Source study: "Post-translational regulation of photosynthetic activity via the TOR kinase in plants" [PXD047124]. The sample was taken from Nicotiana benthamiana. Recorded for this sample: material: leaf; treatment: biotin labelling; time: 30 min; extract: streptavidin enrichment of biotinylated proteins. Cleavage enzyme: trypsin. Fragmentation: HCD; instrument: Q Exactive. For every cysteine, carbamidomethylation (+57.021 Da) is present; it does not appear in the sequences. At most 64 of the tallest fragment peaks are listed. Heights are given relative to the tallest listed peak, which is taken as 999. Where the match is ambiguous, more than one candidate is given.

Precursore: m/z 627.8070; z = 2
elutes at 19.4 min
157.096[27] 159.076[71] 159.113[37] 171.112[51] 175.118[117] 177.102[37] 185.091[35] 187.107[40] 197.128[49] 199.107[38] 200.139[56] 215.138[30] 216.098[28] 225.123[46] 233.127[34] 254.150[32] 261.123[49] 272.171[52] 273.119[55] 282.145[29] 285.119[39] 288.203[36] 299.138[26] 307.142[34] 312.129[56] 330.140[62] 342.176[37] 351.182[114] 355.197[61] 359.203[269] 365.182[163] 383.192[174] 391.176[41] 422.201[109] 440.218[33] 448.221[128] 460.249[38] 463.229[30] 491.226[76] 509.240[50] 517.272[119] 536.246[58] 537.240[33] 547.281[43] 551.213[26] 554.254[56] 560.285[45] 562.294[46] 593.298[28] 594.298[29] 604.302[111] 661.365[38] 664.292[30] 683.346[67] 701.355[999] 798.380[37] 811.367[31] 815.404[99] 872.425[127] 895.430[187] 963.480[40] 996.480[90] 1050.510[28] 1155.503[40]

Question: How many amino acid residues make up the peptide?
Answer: It has 13 residues.

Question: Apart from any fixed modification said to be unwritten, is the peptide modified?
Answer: Yes. Modification entry: cyclisation to pyroglutamate on the N-terminus.

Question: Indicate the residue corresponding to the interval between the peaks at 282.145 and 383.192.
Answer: The gap comes to 101.047. The residue that fits is threonine (T), residue mass 101.048.

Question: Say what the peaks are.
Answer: 175.118 [y1+], 359.203 [y3+], 460.249 [y4+], 517.272 [y5+], 604.302 [y6+], 701.355 [y7+], 351.182 [y7++], 815.404 [y8+], 872.425 [y9+], 225.123 [b2+], 282.145 [b3+], 383.192 [b4+], 440.218 [b5+], 554.254 [b6+], 342.176 [y3-NH3+], 683.346 [y7-H2O+], 798.380 [y8-NH3+], 365.182 [b4-H2O+], 422.201 [b5-H2O+], 536.246 [b6-H2O+], 197.128 [a2+], 254.150 [a3+], 355.197 [a4+], 157.096 [internal PS-CO], 159.076 [internal GT], 171.112 [internal LG], 185.091 [internal PS], 199.107 [internal TP], 216.098 [internal GTG], 273.119 [internal TGN], 330.140 [internal GTGN]

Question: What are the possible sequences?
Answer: (-17.03)-QLGTGNPSGTPSR, probability 99%
Probable second peptide in the scan: VSEQFIDECK, charge 2, m/z 627.79; its peaks: 187.107 [b2+], 307.142 [y2+], 551.213 [y4+], 664.292 [y5+], 811.367 [y6+], 1155.503 [y9+]